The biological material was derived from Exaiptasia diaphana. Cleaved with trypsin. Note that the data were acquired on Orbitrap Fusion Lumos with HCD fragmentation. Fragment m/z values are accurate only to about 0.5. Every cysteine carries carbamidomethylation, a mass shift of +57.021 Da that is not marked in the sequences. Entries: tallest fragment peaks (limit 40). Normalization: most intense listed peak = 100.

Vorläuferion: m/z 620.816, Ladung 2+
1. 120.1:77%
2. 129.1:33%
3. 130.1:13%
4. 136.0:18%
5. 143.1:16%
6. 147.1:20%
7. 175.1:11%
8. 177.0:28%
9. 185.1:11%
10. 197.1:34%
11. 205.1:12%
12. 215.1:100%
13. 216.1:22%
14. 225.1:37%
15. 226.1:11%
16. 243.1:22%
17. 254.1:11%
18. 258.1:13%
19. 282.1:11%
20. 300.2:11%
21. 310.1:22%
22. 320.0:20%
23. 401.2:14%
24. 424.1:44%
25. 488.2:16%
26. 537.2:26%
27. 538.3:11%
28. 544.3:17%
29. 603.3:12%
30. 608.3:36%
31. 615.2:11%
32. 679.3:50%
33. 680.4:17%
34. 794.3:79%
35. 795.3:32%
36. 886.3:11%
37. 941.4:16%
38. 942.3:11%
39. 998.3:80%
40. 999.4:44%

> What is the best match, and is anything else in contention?
ELGFDAAINYK
Match probability: 0.99

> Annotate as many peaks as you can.
imm F 120.1, y1-18 129.1, imm Y 136.0, y1 147.1, a2 215.1, b2-18 225.1, b2 243.1, b3-18 282.1, b3 300.2, y2 310.1, y3 424.1, y4 537.2, y4 iso1 538.3, y5 608.3, b6-18 615.2, y6 679.3, y6 iso1 680.4, y7 794.3, y7 iso1 795.3, y8 941.4, y8 iso1 942.3, y9 998.3, y9 iso1 999.4

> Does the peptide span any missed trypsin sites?
Zero missed sites.

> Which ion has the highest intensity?
The m/z 215.1 peak is a2, meaning the first 2 residues (EL), charge 1+, minus CO.